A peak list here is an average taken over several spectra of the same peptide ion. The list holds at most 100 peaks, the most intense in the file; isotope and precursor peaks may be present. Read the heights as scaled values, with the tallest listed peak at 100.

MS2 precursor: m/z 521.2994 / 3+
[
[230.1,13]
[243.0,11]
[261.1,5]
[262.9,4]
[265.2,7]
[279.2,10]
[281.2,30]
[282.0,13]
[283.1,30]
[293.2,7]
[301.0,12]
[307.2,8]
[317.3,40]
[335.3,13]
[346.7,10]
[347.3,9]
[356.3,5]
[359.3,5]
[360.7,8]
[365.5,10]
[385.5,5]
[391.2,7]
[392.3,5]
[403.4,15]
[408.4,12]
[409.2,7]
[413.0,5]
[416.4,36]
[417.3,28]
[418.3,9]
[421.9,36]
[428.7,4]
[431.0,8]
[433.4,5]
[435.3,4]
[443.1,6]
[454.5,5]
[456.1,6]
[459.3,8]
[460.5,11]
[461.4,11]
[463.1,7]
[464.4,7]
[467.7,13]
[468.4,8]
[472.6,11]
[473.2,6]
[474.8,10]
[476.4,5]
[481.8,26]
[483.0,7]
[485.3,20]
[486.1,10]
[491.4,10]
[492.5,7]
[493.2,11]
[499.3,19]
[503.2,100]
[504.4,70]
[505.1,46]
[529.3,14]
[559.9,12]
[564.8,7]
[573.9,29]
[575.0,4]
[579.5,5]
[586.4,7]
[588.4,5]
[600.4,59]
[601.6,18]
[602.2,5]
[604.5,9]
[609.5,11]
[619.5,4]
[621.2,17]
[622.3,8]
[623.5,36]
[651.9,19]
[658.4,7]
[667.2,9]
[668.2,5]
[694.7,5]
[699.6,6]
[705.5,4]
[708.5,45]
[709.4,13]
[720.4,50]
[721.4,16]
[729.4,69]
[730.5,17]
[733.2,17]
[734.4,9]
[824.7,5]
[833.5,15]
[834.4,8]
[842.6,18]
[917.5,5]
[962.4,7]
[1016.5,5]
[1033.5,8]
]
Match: TKFDEVLEALVGLK
Certainty: 99%
Could also be: none found
Mods: none | Calculated monoisotopic mass: 1560.8763 Da | Explained intensity: 42% | Source protein: Chromatin structure-remodeling complex subunit rsc4 (rsc4, Q09948) | Location: 13-26 | Species: Schizosaccharomyces pombe | Order not fixed by the main ion series: T1-K2, F3-V6
Fragment assignments:
| m/z | ion |
|---|---|
| 230.1 | b2 |
| 265.2 | y5(2+) |
| 317.3 | y3 |
| 359.3 | b3-H2O |
| 360.7 | b6(2+) |
| 365.5 | y7(2+) |
| 408.4 | b7-H2O(2+) |
| 416.4 | y4 |
| 421.9 | y8(2+) |
| 481.8 | b8(2+) |
| 529.3 | y5 |
| 573.9 | b10(2+) |
| 600.4 | y6 |
| 601.6 | y6 isotope |
| 623.5 | b11(2+) |
| 651.9 | b12(2+) |
| 667.2 | y12(2+) |
| 708.5 | b13(2+) |
| 720.4 | b6 |
| 721.4 | b6 isotope |
| 729.4 | y7 |
| 730.5 | y7 isotope |
| 833.5 | b7 |
| 834.4 | b7 isotope |
| 842.6 | y8 |
| 1016.5 | b9-NH3 |
| 1033.5 | b9 |

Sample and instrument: The sample was prepared from Schizosaccharomyces pombe. Fragmentation technique: CID. Fragment m/z values are accurate only to about 0.5.